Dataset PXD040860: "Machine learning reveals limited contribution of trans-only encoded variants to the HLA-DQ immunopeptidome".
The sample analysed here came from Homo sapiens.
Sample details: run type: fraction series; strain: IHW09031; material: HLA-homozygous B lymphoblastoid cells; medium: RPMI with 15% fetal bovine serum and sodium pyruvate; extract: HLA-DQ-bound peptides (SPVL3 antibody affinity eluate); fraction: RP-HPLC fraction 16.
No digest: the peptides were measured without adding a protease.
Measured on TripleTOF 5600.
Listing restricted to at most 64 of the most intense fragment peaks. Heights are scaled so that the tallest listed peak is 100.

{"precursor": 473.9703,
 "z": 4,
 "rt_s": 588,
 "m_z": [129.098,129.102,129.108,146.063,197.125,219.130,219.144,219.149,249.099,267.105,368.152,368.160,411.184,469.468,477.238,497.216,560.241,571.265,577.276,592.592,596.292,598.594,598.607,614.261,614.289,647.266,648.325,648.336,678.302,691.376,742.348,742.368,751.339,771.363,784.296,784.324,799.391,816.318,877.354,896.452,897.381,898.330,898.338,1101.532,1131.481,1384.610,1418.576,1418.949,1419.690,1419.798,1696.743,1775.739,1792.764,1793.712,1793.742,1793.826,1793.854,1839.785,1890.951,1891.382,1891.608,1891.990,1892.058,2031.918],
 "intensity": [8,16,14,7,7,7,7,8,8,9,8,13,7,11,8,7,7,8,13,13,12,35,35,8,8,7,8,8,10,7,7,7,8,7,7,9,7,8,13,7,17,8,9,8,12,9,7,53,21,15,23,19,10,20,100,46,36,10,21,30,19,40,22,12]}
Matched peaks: 249.099 y2 +TE, 614.289 y5 +VEH, 742.368 y6 +K, 799.391 y7 +G, 896.452 y8 +P, 678.302 y12++, 1696.743 y15 +GM(ox)H, 1793.742 y16 +P, 897.381 y16++, 598.594 y16+++, 197.125 b2 +VP, 368.160 y3-H2O, 497.216 y4-H2O, 1775.739 y16-H2O, 469.468 precursor-H2O++++, 368.152 internal-HTE, 648.336 internal-PGKVEH
Peptide candidates: {"VPGM(ox)HTEDNPGKVEHTE": 0.90}
Mods: oxidation on M4; Monoisotopic mass: 1891.8370 Da; Precursor error: +7.9 ppm; Share of listed intensity explained: 31%; Measured neutral mass: 1891.852 Da; Residues the ladder does not order: G3-H5, T6-N9, V13-H15, T16-E17